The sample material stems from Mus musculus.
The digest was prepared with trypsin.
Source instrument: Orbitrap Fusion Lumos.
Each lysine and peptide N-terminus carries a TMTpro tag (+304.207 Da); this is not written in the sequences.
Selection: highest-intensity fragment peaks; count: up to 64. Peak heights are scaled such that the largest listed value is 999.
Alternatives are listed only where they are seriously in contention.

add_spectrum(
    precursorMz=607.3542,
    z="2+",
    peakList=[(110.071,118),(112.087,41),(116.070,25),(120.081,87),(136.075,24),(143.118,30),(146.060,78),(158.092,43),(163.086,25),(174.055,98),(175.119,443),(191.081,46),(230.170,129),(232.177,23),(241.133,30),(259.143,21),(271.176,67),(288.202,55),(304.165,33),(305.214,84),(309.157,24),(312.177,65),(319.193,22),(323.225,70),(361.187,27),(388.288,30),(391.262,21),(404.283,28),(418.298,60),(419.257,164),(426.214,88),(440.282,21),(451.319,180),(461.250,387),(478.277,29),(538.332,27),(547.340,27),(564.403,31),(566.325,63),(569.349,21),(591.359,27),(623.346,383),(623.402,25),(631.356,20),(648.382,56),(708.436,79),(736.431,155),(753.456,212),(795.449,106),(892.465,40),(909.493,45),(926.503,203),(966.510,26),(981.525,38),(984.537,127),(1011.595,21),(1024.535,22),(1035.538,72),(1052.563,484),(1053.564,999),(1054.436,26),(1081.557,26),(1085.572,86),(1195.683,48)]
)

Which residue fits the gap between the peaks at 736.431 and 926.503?
A residue mass of 190.074, that of tryptophan (W) with oxidation to kynurenine, matches the observed gap of 190.072.

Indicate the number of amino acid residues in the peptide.
Length: 7 residues.

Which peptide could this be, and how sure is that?
  NFGIW(kyn)LR, 0.90

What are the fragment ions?
112.087 -> immonium R-NH3, 120.081 -> immonium F, 158.092 -> y1-NH3+, 175.119 -> y1+, 271.176 -> y2-NH3+, 288.202 -> y2+, 305.214 -> tag ion, 361.187 -> GIW(kyn) internal, 391.262 -> a1+, 419.257 -> b1+, 461.250 -> y3-NH3+, 478.277 -> y3+, 538.332 -> a2+, 566.325 -> b2+, 591.359 -> y4+, 623.346 -> b3+, 631.356 -> y5-NH3+, 648.382 -> y5+, 708.436 -> a4+, 736.431 -> b4+, 795.449 -> y6+, 926.503 -> b5+

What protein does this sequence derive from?
Large ribosomal subunit protein eL20 (Rpl18a, P62717), residues 77 to 83.